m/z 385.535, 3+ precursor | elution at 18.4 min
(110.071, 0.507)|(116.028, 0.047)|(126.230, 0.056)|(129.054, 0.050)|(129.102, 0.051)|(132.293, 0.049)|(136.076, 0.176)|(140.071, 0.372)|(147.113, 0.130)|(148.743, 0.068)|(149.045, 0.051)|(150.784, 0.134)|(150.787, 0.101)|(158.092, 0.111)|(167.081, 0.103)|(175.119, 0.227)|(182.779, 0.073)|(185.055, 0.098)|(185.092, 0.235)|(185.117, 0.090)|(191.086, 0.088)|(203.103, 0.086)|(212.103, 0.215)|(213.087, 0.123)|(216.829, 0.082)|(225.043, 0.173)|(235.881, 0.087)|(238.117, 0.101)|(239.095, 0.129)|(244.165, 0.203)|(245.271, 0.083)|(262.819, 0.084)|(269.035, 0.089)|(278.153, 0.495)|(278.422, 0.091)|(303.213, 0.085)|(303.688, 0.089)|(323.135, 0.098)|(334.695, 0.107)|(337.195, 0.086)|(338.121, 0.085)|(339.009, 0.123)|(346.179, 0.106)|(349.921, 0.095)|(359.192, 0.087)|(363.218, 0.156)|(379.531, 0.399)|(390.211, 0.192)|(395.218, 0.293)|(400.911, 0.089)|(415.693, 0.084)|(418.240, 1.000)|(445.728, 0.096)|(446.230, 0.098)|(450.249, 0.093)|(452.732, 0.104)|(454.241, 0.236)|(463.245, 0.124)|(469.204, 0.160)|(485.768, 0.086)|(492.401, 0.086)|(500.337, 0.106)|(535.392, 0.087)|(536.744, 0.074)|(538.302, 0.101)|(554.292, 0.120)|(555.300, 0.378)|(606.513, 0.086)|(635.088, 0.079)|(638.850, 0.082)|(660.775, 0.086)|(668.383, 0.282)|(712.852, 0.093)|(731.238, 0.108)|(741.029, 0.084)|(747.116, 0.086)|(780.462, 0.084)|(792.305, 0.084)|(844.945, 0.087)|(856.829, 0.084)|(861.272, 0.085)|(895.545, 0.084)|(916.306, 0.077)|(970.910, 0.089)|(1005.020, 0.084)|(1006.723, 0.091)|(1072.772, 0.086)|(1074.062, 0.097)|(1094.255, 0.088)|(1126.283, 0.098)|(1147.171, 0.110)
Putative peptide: QTEQLHGSVR, probability 99%
Modified residues: none; Formula: C47H79N17O17; Calculated mass: 1153.5840 Da; Explained intensity: 37%; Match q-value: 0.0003; Protein's organism: Chlamydomonas reinhardtii; Precursor neutral mass: 1153.583 Da; Order taken from the database: Q1-T2, E3-Q4, G7-V9
Matched peaks: y1 +R = 175.119 | y4 +GSV = 418.240 | y5 +H = 555.300 | y5^2+ = 278.153 | y6 +L = 668.383 | y6^2+ = 334.695 | y8^2+ +EQ = 463.245 | y1-NH3 = 158.092 | y7-NH3^2+ = 390.211 | y8-H2O^2+ = 454.241 | b2-H2O = 212.103 | b2-NH3 = 213.087 | b4-H2O = 469.204 | precursor-H2O^3+ = 379.531 | imm(H) = 110.071

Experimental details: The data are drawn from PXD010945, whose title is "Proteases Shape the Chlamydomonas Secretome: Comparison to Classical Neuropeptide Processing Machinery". The biological source of the sample is Chlamydomonas reinhardtii. Experimental condition: material: soluble secretome of mating gametes; extract: SDS-PAGE gel slice, tryptic digest. For digestion, trypsin was used. MS instrument: Orbitrap Fusion.